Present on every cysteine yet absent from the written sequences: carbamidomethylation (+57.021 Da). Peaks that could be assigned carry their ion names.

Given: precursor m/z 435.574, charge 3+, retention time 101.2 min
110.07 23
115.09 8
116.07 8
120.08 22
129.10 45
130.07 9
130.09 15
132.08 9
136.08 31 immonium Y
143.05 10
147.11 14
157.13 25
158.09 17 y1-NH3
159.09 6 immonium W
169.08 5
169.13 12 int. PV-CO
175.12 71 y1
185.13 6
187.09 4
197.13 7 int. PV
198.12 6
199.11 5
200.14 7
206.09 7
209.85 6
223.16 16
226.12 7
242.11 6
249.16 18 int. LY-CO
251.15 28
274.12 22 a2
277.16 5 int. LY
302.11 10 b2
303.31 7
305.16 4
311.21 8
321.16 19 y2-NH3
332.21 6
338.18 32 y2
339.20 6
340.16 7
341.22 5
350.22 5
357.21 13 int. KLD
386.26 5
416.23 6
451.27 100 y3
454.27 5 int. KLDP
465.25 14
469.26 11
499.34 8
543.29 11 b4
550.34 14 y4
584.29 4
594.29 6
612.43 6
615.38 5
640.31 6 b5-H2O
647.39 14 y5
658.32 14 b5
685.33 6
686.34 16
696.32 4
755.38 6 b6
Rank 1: DWKLDPVLYR 99%
Chemical formula: C62H93N15O16
Monoisotopic mass: 1303.6925 Da
Cleavages seen: 7 of 9
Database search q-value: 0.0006
Protein: Golgi apparatus protein 1 (Glg1, Q61543)
Location: 552-561
Species: Mus musculus
Observed mass: 1303.700 Da

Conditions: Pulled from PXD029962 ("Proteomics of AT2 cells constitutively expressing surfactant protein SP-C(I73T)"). In terms of species, the sample is from Mus musculus. Experimental condition: strain: C57BL/6J; material: isolated lung alveolar type 2 cells; genotype: Sftpc I73T knock-in (I73T/CreERT). Protease for the digest: trypsin. Acquired on Q Exactive HF with HCD.